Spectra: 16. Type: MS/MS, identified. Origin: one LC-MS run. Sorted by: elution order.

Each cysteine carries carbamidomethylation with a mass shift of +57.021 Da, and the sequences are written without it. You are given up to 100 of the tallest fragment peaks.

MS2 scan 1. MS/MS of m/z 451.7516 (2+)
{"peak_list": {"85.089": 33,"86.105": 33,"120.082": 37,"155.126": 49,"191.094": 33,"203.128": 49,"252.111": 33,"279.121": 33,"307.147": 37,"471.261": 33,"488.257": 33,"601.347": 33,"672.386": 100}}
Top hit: VMAINQAR
Confidence: probable, 90%
Could also be: none
Chemical formula: C37H67N13O11S; Error: +9.2 ppm; Intensity explained: 31%; Backbone bonds with an ion: 3 of 7; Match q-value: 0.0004
Fragment assignments: 488.257: y4 | 601.347: y5 | 672.386: y6

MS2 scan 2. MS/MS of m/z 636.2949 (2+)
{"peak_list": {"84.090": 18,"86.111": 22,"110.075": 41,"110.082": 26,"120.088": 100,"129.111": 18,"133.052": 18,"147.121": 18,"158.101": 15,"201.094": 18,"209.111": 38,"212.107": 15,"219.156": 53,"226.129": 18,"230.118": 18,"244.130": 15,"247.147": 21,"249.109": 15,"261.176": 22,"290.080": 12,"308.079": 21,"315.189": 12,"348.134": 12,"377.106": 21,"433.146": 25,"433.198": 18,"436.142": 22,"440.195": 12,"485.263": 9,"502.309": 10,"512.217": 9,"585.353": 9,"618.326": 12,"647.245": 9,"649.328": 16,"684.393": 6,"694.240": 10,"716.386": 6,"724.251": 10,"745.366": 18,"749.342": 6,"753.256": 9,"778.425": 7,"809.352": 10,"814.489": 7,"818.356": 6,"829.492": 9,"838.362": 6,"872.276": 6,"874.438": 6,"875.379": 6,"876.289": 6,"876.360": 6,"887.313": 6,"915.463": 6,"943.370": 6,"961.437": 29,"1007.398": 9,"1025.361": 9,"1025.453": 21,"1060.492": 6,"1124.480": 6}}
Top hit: FVSECM(ox)QLNK
Confidence: probable, 90%
Could also be: none
Chemical formula: C53H86N14O18S2; Error: +5.2 ppm; Intensity explained: 14%; Backbone bonds with an ion: 3 of 9; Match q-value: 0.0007
Fragment assignments: 649.328: y5 | 809.352: y6 | 1025.453: y8 | 247.147: b2 | 244.130: y2-NH3 | 485.263: y4-NH3 | 745.366: y6-CH4SO | 961.437: y8-CH4SO

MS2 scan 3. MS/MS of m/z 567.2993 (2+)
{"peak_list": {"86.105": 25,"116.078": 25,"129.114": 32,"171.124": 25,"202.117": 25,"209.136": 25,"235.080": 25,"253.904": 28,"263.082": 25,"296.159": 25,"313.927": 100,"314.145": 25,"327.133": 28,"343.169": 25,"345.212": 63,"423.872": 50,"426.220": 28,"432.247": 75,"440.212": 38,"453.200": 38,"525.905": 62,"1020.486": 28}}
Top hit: LGADM(ox)VVSPTK
Confidence: probable, 90%
Could also be: none
Chemical formula: C48H84N12O17S; Error: +3.7 ppm; Intensity explained: 25%; Backbone bonds with an ion: 3 of 10; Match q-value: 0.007
Fragment assignments: 345.212: y3 | 432.247: y4 | 1020.486: y10 | 440.212: b5-CH4SO

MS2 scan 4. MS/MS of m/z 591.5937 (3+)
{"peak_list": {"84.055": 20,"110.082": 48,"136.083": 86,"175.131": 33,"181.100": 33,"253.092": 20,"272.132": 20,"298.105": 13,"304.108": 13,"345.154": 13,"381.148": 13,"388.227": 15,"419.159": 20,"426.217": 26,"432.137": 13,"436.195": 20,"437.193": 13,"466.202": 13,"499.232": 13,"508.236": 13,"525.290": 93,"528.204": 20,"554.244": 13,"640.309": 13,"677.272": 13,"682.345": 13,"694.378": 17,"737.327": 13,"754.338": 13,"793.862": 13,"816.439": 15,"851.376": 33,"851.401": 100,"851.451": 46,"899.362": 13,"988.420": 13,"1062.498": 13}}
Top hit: GEYQFCHPNDHVNR
Confidence: probable, 90%
Could also be: none
Chemical formula: C75H105N25O24S; Error: +6.1 ppm; Intensity explained: 34%; Backbone bonds with an ion: 5 of 13; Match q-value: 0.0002
Fragment assignments: 388.227: y3 | 525.290: y4 | 640.309: y5 | 851.401: y7 | 426.217: y7^2+ | 793.862: y12^2+ | 272.132: y2-NH3 | 737.327: y6-NH3 | 466.202: int. NDHV

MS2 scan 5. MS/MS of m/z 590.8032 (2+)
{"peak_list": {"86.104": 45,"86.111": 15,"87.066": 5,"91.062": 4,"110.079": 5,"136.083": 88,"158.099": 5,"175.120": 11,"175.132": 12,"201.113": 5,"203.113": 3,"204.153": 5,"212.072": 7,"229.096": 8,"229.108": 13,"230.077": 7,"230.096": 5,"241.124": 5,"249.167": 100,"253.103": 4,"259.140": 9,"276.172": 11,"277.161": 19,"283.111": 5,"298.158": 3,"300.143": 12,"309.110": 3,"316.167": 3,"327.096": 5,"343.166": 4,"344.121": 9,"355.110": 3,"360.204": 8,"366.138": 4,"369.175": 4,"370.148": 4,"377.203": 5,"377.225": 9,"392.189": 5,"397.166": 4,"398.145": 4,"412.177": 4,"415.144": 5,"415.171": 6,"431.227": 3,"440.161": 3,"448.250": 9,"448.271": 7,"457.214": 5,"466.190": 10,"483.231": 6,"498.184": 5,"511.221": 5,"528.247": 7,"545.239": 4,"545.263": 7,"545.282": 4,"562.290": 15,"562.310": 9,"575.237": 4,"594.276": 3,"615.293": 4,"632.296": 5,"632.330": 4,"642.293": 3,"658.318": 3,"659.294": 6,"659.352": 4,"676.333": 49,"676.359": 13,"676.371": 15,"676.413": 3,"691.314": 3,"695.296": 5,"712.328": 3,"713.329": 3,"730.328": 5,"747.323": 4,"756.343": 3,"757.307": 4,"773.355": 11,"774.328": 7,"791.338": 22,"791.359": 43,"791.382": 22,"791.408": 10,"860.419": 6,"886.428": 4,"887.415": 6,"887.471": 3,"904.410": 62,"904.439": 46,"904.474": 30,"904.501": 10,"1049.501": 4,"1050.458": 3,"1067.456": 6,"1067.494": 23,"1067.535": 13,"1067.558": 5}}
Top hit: IYLDNNATTR
Confidence: secure, 99%
Could also be: none
Chemical formula: C50H81N15O18; Error: +2.9 ppm; Intensity explained: 25%; Backbone bonds with an ion: 8 of 9; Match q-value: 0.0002
Fragment assignments: 175.120: y1 | 276.172: y2 | 448.250: y4 | 562.290: y5 | 676.333: y6 | 791.359: y7 | 904.439: y8 | 1067.494: y9 | 431.227: y4-NH3 | 545.263: y5-NH3 | 658.318: y6-H2O | 659.294: y6-NH3 | 773.355: y7-H2O | 774.328: y7-NH3 | 886.428: y8-H2O | 1049.501: y9-H2O | 1050.458: y9-NH3 | 259.140: b2-H2O | 887.415: b8-H2O

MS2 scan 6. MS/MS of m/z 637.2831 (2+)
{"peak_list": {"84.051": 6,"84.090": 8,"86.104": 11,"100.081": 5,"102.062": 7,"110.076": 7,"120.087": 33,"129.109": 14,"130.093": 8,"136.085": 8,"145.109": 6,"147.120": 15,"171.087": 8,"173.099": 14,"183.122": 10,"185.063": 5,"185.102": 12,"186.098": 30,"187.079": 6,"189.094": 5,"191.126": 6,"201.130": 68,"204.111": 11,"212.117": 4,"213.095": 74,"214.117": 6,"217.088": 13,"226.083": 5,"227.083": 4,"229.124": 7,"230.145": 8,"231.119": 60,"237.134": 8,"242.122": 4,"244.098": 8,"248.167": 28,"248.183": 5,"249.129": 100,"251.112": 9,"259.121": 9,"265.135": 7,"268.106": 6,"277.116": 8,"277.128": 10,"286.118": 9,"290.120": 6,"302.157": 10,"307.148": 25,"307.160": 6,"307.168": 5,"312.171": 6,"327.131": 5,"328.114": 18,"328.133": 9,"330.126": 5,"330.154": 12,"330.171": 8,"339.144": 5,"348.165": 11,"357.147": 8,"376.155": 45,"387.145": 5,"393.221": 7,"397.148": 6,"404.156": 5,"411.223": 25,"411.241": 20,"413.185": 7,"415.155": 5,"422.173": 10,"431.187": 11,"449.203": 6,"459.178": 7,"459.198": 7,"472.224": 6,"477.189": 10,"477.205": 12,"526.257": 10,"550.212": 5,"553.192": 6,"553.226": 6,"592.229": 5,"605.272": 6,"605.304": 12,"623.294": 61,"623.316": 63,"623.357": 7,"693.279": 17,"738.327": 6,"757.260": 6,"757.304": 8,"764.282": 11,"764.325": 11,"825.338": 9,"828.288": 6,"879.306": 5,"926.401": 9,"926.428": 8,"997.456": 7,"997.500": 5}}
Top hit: EFATSDPDYTK
Confidence: probable, 90%
Could also be: none
Chemical formula: C56H80N12O22; Error: +0.5 ppm; Intensity explained: 13%; Backbone bonds with an ion: 7 of 10; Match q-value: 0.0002
Fragment assignments: 411.223: y3 | 526.257: y4 | 623.294: y5 | 738.327: y6 | 413.185: y7^2+ | 926.401: y8 | 997.456: y9 | 277.116: b2 | 449.203: b4 | 393.221: y3-H2O | 605.304: y5-H2O | 431.187: b4-H2O

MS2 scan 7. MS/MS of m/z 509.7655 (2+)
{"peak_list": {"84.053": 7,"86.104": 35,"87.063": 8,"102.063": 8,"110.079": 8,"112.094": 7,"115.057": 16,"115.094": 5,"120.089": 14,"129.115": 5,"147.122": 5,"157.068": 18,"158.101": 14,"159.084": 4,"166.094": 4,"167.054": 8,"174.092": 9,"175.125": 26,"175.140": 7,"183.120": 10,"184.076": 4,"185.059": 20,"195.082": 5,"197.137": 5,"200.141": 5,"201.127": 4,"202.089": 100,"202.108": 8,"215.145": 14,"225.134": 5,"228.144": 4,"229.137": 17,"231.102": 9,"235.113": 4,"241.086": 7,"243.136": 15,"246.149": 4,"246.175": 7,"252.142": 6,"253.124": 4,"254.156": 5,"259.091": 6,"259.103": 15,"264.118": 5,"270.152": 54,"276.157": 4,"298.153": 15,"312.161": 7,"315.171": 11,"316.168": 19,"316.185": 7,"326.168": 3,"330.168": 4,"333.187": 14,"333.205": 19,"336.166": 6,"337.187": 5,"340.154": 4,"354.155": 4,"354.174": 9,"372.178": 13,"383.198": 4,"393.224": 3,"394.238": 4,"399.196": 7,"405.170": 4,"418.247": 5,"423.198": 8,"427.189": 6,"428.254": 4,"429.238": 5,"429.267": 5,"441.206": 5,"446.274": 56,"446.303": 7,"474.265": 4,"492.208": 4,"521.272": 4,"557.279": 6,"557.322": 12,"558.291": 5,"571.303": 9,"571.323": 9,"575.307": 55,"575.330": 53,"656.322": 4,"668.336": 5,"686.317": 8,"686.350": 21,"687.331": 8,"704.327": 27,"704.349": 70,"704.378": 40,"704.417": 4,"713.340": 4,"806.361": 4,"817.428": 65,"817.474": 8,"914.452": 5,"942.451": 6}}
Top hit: SNIEELSAR
Confidence: secure, 99%
Could also be: none
Chemical formula: C41H71N13O17; Error: +7.2 ppm; Intensity explained: 29%; Backbone bonds with an ion: 6 of 8; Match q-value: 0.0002
Fragment assignments: 246.149: y2 | 333.187: y3 | 446.274: y4 | 575.307: y5 | 704.349: y6 | 817.428: y7 | 315.171: b3 | 686.317: b6 | 228.144: y2-H2O | 428.254: y4-H2O | 429.238: y4-NH3 | 558.291: y5-NH3 | 686.350: y6-H2O | 687.331: y6-NH3 | 914.452: y8-NH3 | 185.059: b2-NH3 | 427.189: b4-NH3 | 668.336: b6-H2O

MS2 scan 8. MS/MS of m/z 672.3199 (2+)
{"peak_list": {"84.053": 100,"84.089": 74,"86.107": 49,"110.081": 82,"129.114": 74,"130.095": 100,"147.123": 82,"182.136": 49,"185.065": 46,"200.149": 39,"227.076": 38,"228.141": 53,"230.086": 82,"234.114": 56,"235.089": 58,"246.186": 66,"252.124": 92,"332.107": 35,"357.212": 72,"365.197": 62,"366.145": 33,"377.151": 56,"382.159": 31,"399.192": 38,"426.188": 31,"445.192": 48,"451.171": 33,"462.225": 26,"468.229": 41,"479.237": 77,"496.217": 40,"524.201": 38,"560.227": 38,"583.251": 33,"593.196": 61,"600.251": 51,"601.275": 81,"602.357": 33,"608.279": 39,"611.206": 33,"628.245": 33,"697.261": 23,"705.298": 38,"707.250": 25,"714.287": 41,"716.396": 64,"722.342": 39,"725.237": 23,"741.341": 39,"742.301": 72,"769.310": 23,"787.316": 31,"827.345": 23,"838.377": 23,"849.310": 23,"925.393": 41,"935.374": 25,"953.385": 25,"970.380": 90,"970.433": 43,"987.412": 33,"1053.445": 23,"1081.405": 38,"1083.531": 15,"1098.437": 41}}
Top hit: DNFNHNLDQVK
Confidence: probable, 90%
Could also be: none
Chemical formula: C57H86N18O20; Error: -1.0 ppm; Intensity explained: 14%; Backbone bonds with an ion: 4 of 10; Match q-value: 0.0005
Fragment assignments: 246.186: y2 | 602.357: y5 | 716.396: y6 | 377.151: b3 | 628.245: b5 | 742.301: b6 | 357.212: y3-NH3 | 953.385: b8-NH3

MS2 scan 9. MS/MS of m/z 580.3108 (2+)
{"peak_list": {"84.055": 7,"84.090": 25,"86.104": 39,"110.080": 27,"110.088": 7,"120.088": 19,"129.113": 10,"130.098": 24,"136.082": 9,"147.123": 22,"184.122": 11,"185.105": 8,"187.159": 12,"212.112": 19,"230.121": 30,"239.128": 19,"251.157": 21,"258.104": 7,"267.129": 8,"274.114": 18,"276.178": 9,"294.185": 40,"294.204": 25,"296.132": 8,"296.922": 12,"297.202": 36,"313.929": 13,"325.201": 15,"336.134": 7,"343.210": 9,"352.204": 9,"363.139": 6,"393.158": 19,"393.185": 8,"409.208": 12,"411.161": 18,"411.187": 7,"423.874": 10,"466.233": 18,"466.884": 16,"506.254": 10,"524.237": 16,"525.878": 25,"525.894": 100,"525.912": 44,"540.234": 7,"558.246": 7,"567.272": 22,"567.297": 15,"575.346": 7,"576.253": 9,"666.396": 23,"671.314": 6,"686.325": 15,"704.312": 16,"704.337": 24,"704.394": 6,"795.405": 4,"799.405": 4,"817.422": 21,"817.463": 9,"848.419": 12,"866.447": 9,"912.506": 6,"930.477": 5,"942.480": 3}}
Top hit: AGTIIHTGDFK
Confidence: secure, 99%
Could also be: none
Chemical formula: C52H82N14O16; Error: +3.2 ppm; Intensity explained: 17%; Backbone bonds with an ion: 6 of 10; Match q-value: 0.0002
Fragment assignments: 294.185: y2 | 409.208: y3 | 466.233: y4 | 567.272: y5 | 704.337: y6 | 817.422: y7 | 866.447: b9 | 686.325: y6-H2O | 799.405: y7-H2O | 912.506: y8-H2O | 848.419: b9-H2O

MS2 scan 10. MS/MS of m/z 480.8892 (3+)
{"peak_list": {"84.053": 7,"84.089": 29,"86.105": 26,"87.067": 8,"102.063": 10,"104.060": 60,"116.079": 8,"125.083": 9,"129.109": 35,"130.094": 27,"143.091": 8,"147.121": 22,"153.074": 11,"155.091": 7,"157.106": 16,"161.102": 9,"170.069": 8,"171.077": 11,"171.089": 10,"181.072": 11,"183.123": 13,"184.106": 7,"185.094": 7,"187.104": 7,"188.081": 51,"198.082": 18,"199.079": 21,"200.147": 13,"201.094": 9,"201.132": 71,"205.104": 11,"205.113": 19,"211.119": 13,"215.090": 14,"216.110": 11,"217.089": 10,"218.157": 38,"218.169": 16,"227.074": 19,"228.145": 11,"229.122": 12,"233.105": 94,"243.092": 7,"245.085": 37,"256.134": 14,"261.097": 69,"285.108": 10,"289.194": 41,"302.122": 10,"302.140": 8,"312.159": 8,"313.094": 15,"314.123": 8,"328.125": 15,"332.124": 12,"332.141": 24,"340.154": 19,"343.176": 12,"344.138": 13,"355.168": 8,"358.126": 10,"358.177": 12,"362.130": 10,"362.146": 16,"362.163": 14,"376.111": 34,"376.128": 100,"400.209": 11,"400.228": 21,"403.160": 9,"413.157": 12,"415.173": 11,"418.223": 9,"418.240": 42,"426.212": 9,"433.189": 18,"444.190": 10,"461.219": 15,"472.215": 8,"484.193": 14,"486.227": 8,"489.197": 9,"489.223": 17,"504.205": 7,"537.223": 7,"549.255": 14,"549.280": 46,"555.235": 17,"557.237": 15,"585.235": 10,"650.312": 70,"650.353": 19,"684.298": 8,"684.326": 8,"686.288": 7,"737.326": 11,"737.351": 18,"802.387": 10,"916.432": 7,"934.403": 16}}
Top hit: MEDLNTSTMEAAK
Confidence: probable, 90%
Could also be: none
Chemical formula: C57H97N15O24S2; Error: +12.9 ppm; Intensity explained: 12%; Backbone bonds with an ion: 6 of 12; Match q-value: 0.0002
Fragment assignments: 418.223: y4 | 549.280: y5 | 650.312: y6 | 737.351: y7 | 376.111: b3 | 489.197: b4 | 400.209: y4-H2O | 585.235: b5-H2O | 686.288: b6-H2O

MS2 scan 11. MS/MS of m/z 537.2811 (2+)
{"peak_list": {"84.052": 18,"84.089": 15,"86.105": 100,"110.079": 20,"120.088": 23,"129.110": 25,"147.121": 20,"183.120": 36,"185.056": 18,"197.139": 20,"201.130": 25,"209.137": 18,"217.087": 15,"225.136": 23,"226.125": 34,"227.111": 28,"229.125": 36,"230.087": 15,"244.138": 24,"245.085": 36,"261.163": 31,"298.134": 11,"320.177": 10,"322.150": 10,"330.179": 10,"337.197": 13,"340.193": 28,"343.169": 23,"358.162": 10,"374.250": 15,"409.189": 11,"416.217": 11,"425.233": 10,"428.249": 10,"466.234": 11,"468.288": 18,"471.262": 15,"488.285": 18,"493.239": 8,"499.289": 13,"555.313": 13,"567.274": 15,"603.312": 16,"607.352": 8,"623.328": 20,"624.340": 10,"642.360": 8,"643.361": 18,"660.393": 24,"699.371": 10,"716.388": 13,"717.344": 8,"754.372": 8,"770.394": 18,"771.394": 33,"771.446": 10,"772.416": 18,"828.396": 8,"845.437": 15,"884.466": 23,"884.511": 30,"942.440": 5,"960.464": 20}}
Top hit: LDELDNLNK
Confidence: probable, 90%
Could also be: none
Chemical formula: C45H76N12O18; Error: +7.1 ppm; Intensity explained: 10%; Backbone bonds with an ion: 5 of 8; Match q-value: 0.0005
Fragment assignments: 488.285: y4 | 603.312: y5 | 716.388: y6 | 845.437: y7 | 960.464: y8 | 358.162: b3 | 471.262: y4-NH3 | 699.371: y6-NH3

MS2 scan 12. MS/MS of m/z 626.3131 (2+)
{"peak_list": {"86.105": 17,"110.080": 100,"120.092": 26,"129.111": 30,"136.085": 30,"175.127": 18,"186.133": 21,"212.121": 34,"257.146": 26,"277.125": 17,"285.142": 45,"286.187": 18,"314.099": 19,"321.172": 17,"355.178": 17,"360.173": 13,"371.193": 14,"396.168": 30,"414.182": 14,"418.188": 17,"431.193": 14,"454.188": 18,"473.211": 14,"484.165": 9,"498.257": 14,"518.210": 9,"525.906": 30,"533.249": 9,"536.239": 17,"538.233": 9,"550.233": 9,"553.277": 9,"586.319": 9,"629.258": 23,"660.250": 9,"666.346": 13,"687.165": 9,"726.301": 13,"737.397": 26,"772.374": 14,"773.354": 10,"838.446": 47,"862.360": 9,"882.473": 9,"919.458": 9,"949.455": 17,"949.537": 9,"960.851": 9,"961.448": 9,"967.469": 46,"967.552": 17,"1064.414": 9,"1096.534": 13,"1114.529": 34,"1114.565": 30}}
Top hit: HFETALTNYR
Confidence: secure, 99%
Could also be: none
Chemical formula: C56H82N16O17; Error: +5.8 ppm; Intensity explained: 24%; Backbone bonds with an ion: 6 of 9; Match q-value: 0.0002
Fragment assignments: 553.277: y4 | 666.346: y5 | 737.397: y6 | 838.446: y7 | 967.469: y8 | 1114.565: y9 | 414.182: b3 | 536.239: y4-NH3 | 949.455: y8-H2O | 1096.534: y9-H2O | 396.168: b3-H2O

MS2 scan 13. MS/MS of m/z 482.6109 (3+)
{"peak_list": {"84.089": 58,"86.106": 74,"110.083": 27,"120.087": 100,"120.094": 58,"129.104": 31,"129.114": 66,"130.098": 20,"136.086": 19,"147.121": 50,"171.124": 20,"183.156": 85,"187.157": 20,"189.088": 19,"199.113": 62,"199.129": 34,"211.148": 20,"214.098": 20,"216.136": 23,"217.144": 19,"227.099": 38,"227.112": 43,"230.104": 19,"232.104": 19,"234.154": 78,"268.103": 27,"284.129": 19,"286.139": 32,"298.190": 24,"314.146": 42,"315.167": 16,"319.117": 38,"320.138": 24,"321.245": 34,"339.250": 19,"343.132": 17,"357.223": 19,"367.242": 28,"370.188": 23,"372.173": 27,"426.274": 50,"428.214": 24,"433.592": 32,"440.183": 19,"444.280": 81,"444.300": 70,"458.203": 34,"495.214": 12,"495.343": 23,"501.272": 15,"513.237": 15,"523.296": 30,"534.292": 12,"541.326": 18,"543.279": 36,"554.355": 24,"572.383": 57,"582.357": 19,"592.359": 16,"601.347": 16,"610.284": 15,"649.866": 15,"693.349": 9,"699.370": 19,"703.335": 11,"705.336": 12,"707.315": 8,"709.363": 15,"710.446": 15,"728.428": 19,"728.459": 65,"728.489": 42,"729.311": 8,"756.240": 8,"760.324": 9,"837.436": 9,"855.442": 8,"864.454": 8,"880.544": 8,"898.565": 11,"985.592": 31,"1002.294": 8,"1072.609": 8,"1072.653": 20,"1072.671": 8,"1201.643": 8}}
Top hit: FPESSGIGVKPISK
Confidence: secure, 98%
Could also be: none
Chemical formula: C66H108N16O20; Error: +12.6 ppm; Intensity explained: 17%; Backbone bonds with an ion: 8 of 13; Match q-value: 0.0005
Fragment assignments: 444.280: y4 | 572.383: y5 | 728.459: y7 | 898.565: y9 | 985.592: y10 | 1072.653: y11 | 601.347: y12^2+ | 649.866: y13^2+ | 216.136: y2-H2O | 426.274: y4-H2O | 554.355: y5-H2O | 710.446: y7-H2O | 880.544: y9-H2O

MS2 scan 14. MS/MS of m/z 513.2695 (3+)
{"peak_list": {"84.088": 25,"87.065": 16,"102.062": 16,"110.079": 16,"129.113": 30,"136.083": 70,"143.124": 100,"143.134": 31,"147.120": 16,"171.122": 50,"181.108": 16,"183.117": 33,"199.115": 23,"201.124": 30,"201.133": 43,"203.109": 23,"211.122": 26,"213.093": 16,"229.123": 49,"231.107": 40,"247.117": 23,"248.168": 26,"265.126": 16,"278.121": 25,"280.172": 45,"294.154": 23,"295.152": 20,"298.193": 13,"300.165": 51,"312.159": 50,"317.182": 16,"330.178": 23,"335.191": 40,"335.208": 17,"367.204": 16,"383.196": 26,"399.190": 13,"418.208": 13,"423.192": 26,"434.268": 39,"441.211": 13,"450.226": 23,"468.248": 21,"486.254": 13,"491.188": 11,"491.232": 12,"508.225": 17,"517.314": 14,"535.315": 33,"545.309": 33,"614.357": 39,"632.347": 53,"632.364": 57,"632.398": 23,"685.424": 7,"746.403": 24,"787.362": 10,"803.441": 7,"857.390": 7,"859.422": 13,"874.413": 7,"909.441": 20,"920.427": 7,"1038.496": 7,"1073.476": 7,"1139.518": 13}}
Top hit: AVEVTEYNPTVSTK
Confidence: probable, 90%
Could also be: none
Chemical formula: C67H108N16O25; Error: +12.7 ppm; Intensity explained: 15%; Backbone bonds with an ion: 6 of 13; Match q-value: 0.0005
Fragment assignments: 335.191: y3 | 434.268: y4 | 535.315: y5 | 632.364: y6 | 746.403: y7 | 1038.496: y9 | 317.182: y3-H2O | 614.357: y6-H2O

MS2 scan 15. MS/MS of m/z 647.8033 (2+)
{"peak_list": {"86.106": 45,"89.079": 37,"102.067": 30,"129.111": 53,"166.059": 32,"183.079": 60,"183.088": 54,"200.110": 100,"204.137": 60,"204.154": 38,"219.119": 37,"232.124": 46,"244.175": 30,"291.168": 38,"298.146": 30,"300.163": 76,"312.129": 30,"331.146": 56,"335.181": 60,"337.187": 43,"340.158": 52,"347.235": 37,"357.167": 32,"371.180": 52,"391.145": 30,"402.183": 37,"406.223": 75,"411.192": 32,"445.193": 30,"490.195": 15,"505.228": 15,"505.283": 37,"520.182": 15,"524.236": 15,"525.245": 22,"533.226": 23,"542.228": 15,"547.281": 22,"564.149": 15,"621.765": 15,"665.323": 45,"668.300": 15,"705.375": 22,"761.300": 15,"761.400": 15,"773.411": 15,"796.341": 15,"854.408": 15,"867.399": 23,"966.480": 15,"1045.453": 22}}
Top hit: AQEVAMCVAMGK
Confidence: secure, 99%
Could also be: none
Chemical formula: C52H91N15O17S3; Error: +3.2 ppm; Intensity explained: 31%; Backbone bonds with an ion: 9 of 11; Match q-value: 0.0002
Fragment assignments: 204.137: y2 | 335.181: y3 | 406.223: y4 | 505.283: y5 | 665.323: y6 | 796.341: y7 | 867.399: y8 | 966.480: y9 | 200.110: b2 | 183.079: b2-NH3 | 312.129: b3-NH3 | 411.192: b4-NH3

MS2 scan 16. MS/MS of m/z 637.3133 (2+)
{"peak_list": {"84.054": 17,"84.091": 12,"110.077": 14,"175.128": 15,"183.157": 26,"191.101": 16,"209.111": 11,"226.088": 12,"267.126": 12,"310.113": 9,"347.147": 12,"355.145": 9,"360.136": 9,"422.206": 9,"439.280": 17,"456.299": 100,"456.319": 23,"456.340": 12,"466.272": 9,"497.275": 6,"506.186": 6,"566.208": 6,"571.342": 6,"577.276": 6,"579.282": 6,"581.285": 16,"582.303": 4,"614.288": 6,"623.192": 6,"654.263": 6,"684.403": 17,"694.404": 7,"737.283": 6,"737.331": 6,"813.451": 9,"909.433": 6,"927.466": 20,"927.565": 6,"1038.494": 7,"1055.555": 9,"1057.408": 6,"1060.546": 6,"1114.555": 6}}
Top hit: M(ox)AQNELDPLAR
Confidence: probable, 90%
Could also be: none
Chemical formula: C52H88N16O19S; Error: -0.9 ppm; Intensity explained: 26%; Backbone bonds with an ion: 4 of 10; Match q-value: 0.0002
Fragment assignments: 456.299: y4 | 684.403: y6 | 813.451: y7 | 1055.555: y9

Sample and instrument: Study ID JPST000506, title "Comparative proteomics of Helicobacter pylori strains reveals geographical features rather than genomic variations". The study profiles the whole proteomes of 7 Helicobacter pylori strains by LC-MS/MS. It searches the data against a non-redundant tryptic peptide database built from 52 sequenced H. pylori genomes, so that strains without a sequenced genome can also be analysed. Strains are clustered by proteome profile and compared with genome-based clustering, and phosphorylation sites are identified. Sample details: organism: Helicobacter pylori. The peptides result from digestion with trypsin.